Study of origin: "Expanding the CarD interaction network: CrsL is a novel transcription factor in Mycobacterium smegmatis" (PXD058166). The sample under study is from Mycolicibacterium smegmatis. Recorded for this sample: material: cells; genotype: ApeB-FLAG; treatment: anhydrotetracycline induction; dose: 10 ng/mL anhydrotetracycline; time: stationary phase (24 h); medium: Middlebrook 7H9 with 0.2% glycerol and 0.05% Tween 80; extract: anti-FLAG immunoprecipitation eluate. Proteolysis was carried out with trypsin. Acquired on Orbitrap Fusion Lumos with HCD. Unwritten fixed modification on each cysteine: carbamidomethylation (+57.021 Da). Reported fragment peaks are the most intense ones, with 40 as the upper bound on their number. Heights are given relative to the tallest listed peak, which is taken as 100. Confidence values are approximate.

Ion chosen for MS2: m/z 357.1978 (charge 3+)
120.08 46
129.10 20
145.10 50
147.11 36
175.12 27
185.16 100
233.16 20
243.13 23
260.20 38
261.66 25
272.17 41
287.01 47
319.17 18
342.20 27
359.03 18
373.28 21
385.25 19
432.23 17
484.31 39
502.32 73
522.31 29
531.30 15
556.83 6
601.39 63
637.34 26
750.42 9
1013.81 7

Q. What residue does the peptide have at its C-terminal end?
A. Arginine (R).

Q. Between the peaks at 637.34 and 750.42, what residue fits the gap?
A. The distance between the peaks is 113.08, which fits the residue mass of leucine or isoleucine (L/I), 113.08.

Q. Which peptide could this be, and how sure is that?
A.
1. TAFLDHIPR	99%

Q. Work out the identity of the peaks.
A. 175.12 = y1, 272.17 = y2, 385.25 = y3, 522.31 = y4, 261.66 = y4^2+, 637.34 = y5, 319.17 = y5^2+, 750.42 = y6, 145.10 = a2, 120.08 = immonium F